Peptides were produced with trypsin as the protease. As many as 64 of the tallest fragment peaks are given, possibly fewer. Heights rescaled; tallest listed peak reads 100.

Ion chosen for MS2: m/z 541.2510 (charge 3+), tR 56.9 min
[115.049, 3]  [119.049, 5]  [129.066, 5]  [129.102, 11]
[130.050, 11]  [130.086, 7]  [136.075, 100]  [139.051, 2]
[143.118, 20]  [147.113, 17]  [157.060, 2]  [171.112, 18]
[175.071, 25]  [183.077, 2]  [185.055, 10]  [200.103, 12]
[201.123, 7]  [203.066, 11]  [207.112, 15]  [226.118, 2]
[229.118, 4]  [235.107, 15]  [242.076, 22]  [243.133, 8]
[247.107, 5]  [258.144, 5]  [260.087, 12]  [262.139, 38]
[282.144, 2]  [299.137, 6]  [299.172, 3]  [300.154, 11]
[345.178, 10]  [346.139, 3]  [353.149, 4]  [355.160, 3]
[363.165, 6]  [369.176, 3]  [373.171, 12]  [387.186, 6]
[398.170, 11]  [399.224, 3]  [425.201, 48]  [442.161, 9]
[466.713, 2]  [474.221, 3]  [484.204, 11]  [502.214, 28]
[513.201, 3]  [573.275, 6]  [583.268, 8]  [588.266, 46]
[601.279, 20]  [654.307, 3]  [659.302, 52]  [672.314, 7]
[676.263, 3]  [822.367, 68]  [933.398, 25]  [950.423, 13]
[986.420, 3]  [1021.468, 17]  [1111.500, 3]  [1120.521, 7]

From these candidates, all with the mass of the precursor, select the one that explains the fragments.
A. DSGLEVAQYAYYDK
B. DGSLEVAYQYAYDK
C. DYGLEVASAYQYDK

A fits best.

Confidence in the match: very high, 99%
Ions assigned: 129.102 [y1-H2O], 130.086 [y1-NH3], 136.075 [imm(Y)], 143.118 [int(GL-CO)], 147.113 [y1], 171.112 [int(GL)], 175.071 [a2], 185.055 [b2-H2O], 200.103 [int(AQ)], 201.123 [int(EV-CO)], 203.066 [b2], 207.112 [int(YA-CO)], 229.118 [int(EV)], 235.107 [int(YA)], 242.076 [b3-H2O], 243.133 [int(LE)], 258.144 [int(SGL)], 260.087 [b3], 262.139 [y2], 282.144 [int(GLE-H2O)], 299.172 [int(VAQ)], 300.154 [int(GLE)], 345.178 [a4], 355.160 [b4-H2O], 363.165 [int(AQY)], 373.171 [b4], 387.186 [int(SGLE)], 398.170 [int(YAY)], 399.224 [int(GLEV)], 425.201 [y3], 442.161 [int(YYD)], 466.713 [y7-H2O^2+], 474.221 [a5], 484.204 [b5-H2O], 502.214 [b5], 513.201 [int(AYYD)], 583.268 [b6-H2O], 588.266 [y4], 601.279 [b6], 654.307 [b7-H2O], 659.302 [y5], 672.314 [b7], 822.367 [y6], 933.398 [y7-NH3], 950.423 [y7], 1021.468 [y8], 1120.521 [y9]